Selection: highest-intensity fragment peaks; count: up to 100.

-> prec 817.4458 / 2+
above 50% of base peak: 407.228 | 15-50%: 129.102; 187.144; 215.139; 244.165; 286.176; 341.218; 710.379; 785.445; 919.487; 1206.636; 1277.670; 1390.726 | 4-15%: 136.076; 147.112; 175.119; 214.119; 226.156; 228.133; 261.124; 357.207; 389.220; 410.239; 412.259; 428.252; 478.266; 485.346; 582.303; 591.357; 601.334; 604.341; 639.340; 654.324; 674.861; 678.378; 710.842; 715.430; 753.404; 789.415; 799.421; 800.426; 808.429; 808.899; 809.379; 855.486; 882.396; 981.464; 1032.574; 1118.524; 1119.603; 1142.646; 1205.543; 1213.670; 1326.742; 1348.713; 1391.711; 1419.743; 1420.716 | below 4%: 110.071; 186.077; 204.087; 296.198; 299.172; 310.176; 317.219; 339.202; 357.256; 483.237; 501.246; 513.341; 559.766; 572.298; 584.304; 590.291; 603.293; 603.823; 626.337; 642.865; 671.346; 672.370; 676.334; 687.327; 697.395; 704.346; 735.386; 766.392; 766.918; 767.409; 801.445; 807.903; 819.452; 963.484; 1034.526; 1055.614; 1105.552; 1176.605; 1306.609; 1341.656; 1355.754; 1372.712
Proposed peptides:
  TLAAASSLGM[Oxidation]TEKLPK	99%
Mass error: +0.8 ppm
Share of listed intensity explained: 51%
Backbone bonds with an ion: 12 of 15
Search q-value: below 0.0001
Organism: Bacteroides intestinalis
Neutral mass: 1632.877 Da
Residues the ladder does not order: G9-M10, T11-E12, K13-L14
Fragment ions:
y1 147.112
y2 244.165
y4 485.346
y6 715.430
y8 919.487
y9 1032.574
y10 1119.603
y11 1206.636
y11^2 603.823
y12 1277.670
y12^2 639.340
y13 1348.713
y13^2 674.861
y14 1419.743
y14^2 710.379
y15^2 766.918
b2 215.139
b3 286.176
b4 357.207
b5 428.252
b14 1390.726
y1-18 129.102
y2-18 226.156
y8-64 855.486
y10-64 1055.614
y11-64 1142.646
y12-64 1213.670
y13-64^2 642.865
y14-64 1355.754
y14-64^2 678.378
b4-18 339.202
b5-18 410.239
b7-18 584.304
b8-18 697.395
b14-18 1372.712
b15-18^2 735.386
a2 187.144
prec-64^2 785.445
prec-18^2 808.429
internal-AAA 214.119

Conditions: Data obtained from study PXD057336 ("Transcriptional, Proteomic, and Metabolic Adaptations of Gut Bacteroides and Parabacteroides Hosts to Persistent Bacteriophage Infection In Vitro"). The digestion used trypsin. Fragmentation was carried out by HCD, with Orbitrap Exploris 480 as the instrument.